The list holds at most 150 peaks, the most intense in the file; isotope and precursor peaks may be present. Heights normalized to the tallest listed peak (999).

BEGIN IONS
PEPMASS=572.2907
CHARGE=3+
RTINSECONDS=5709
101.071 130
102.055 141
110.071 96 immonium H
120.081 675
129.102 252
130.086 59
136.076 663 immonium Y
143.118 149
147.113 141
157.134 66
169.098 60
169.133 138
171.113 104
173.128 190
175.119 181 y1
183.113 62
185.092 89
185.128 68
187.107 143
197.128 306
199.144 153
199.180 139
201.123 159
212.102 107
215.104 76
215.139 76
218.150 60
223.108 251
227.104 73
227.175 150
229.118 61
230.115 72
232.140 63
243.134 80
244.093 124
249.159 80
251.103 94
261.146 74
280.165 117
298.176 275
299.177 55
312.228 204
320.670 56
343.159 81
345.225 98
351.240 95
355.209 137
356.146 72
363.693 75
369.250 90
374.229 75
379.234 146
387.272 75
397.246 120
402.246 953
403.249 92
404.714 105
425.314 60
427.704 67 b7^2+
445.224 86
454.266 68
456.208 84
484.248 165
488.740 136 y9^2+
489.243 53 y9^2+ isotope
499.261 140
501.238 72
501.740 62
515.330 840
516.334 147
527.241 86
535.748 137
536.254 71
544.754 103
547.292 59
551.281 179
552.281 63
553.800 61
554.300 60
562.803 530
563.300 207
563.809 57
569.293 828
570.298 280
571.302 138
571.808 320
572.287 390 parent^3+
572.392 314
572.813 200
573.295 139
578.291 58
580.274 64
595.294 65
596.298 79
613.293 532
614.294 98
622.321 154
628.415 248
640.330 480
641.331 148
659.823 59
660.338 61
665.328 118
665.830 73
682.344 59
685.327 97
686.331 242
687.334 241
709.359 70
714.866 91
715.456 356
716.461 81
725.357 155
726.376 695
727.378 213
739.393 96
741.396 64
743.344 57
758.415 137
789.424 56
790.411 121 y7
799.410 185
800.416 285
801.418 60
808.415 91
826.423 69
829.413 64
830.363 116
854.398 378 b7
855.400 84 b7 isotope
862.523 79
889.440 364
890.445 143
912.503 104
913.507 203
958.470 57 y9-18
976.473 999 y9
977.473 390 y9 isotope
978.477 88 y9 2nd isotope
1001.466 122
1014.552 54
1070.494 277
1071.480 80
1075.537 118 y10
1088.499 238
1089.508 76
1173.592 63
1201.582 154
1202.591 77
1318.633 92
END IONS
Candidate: HNPKYVDAC[Carbamidomethyl]SIVGVR
Est. probability: 0.85
Other possibilities: other (0.15)
Modified residues: carbamidomethylation on C9 | Monoisotopic mass: 1713.8621 Da | Precursor error: -6.9 ppm | Explained intensity: 15% | Cleavages seen: 5 of 14 | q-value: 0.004 | Measured neutral mass: 1713.850 Da

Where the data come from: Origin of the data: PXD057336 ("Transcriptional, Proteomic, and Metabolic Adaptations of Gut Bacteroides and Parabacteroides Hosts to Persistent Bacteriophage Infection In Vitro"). Peptides were produced with trypsin as the protease. MS instrument: Orbitrap Exploris 480 | fragmentation: HCD.